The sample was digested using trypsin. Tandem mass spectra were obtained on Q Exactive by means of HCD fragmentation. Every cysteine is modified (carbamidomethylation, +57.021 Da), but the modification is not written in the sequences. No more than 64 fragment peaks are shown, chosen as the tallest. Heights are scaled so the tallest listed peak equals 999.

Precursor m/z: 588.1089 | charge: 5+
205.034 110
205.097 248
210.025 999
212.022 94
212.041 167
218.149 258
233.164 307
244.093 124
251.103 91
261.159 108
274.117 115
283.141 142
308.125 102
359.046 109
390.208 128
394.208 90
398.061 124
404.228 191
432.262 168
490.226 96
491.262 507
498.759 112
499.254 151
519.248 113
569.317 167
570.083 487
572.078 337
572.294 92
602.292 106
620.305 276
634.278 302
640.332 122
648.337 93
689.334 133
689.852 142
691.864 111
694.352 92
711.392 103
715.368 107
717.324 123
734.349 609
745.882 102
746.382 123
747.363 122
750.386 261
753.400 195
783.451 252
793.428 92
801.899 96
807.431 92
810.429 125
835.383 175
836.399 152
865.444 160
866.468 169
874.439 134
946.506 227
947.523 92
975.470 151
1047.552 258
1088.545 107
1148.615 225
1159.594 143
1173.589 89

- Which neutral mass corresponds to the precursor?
  Neutral mass = 5 × (m/z − 1.00728) = 2935.508 Da.

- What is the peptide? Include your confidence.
    FGLGDKPANKDYALKIIQETNESWAK	99%

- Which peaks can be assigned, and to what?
  218.149 (y2), 404.228 (y3), 491.262 (y4), 620.305 (y5), 734.349 (y6), 835.383 (y7), 205.097 (b2), 490.226 (b5), 715.368 (b7), 572.294 (b11^2+), 689.334 (b13^2+), 745.882 (b14^2+), 866.468 (b16^2+), 602.292 (y5-H2O), 717.324 (y6-NH3), 807.431 (y14-NH3^2+), 283.141 (internal PAN), 746.382 (b14^2+ iso1)

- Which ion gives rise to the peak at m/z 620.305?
  Peak at m/z 620.305, assigned y5: the last 5 residues (ESWAK), charge 1+.